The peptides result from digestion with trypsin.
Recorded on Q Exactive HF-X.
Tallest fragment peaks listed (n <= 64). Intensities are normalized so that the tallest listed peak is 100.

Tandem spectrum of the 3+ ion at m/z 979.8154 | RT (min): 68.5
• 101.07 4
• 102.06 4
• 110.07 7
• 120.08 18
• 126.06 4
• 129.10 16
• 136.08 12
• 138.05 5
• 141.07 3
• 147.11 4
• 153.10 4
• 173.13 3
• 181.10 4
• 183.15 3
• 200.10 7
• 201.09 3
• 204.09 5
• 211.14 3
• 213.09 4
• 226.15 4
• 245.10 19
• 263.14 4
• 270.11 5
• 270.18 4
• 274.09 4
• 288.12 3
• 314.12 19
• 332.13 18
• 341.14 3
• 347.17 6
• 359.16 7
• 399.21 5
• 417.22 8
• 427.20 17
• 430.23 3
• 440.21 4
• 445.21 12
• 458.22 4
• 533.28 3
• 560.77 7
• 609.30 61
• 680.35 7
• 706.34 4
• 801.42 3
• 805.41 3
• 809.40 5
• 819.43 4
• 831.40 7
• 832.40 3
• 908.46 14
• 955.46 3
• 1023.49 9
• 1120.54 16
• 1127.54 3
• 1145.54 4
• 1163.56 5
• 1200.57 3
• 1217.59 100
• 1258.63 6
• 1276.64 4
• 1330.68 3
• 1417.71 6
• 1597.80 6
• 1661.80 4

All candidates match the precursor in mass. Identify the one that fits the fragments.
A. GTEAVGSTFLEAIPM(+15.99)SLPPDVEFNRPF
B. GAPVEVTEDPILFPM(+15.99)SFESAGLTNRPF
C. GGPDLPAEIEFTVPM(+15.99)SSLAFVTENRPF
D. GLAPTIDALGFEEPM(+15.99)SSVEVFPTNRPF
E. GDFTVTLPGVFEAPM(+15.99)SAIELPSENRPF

GTEAVGSTFLEAIPM(+15.99)SLPPDVEFNRPF, candidate A. Ion types: b and y; matched: 19 for A, 2 for B, 3 for C, 2 for D and 3 for E.

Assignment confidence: 90%
Next best: GTEAVGSTFLEAIP(+15.99)MSLPPDVEFNRPF [5%]
Fragment matches for the leading candidate: [(263.14, "y2"), (533.28, "y4"), (680.35, "y5"), (809.40, "y6"), (908.46, "y7"), (1023.49, "y8"), (1120.54, "y9"), (560.77, "y9²⁺"), (1217.59, "y10"), (609.30, "y10²⁺"), (1330.68, "y11"), (1417.71, "y12"), (1661.80, "y14"), (831.40, "y14²⁺"), (288.12, "b3"), (359.16, "b4"), (458.22, "b5"), (1163.56, "b12"), (1276.64, "b13"), (1200.57, "y10-NH3"), (1597.80, "y14-CH4SO"), (141.07, "b2-H2O"), (270.11, "b3-H2O"), (341.14, "b4-H2O"), (440.21, "b5-H2O"), (1145.54, "b12-H2O"), (1258.63, "b13-H2O"), (430.23, "a5"), (183.15, "internal-IP-CO"), (201.09, "internal-EA"), (211.14, "internal-IP"), (213.09, "internal-PD"), (245.10, "internal-PM(+15.99)"), (314.12, "internal-PM(+15.99)S-H2O"), (332.13, "internal-PM(+15.99)S"), (445.21, "internal-IPM(+15.99)S"), (102.06, "immonium E"), (120.08, "immonium F")]